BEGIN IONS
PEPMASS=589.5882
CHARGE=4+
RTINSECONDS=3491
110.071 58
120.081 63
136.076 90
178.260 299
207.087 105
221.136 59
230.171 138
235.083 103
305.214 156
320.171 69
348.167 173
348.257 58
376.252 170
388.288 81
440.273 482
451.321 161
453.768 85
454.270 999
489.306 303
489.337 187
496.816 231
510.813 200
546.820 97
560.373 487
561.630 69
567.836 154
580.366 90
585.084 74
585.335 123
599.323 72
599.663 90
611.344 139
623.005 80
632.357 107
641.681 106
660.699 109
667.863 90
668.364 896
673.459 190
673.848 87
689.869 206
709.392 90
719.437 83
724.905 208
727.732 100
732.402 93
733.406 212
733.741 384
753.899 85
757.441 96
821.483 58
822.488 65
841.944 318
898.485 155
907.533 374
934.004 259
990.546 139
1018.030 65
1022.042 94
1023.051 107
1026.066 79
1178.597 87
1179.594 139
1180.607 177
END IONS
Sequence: [TMTpro]-ALAID[Dehydrated]HLNEDQLREK[TMTpro] [probable, 90%]
Modified residues: a TMTpro tag on the N-terminus, dehydration on D5 and a TMTpro tag on K15
Monoisotopic mass: 2354.3203 Da
Mass error: +1.4 ppm
Share of listed intensity explained: 66%
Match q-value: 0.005
Protein's organism: Mus musculus
Residues the ladder does not order: D5-H6, L12-R13
Fragment assignments: immonium H 110.071 | internal D[Dehydrated]H-CO 207.087 | internal D[Dehydrated]H 235.083 | intact tag 305.214 | internal ID[Dehydrated]H 348.167 | a(1)+ 348.257 | b(1)+ 376.252 | y(1)+ 451.321 | b(6)++ 454.270 | y(5)++ 489.306 | b(2)+ 489.337 | b(7)++ 510.813 | y(6)++ 546.820 | b(3)+ 560.373 | y(11)+++ 561.630 | b(8)++ 567.836 | y(2)+ 580.366 | parent-H2O++++ 585.084 | parent-NH3++++ 585.335 | y(12)+++ 599.323 | y(12)+++ 13C 599.663 | y(7)++ 611.344 | y(13)+++ 623.005 | b(9)++ 632.357 | y(14)+++ 660.699 | y(8)++ 668.364 | b(4)+ 673.459 | b(10)++ 689.869 | y(3)-NH3+ 719.437 | y(9)++ 724.905 | b(11)++ 753.899 | y(11)++ 841.944 | y(12)++ 898.485 | b(6)+ 907.533 | y(13)++ 934.004 | y(14)++ 990.546

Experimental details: Species: Mus musculus. The sample: material: heart. Digestion was done with trypsin. Tandem mass spectra were obtained on Orbitrap Fusion Lumos by means of HCD fragmentation.